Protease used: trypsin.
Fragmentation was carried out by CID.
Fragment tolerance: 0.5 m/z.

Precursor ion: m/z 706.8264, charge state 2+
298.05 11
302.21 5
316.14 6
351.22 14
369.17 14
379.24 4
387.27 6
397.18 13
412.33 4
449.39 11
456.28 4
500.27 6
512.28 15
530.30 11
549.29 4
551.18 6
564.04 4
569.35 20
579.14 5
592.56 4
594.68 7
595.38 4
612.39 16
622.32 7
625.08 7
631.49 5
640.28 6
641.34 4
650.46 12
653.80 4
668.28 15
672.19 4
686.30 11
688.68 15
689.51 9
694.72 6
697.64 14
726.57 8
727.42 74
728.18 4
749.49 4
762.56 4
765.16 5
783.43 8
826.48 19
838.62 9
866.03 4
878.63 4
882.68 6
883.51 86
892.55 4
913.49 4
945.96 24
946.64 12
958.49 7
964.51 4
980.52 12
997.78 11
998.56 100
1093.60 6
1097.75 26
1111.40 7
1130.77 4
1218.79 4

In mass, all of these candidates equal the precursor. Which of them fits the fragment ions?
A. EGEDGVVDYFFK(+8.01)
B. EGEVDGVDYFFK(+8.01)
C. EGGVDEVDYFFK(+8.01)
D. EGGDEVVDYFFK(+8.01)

It's B: EGEVDGVDYFFK(+8.01).

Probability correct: 99%
Interpreted peaks:
y2	302.21
b3	316.14
a4	387.27
b4-H2O	397.18
y3	449.39
b5-H2O	512.28
b5	530.30
y9++	549.29
b6-H2O	569.35
y4-NH3	595.38
y4	612.39
b7-H2O	668.28
b7	686.30
y5	727.42
b8-H2O	783.43
y6	826.48
y7	883.51
b9	964.51
y8-H2O	980.52
y8	998.56
b10-H2O	1093.60
y9	1097.75
b10	1111.40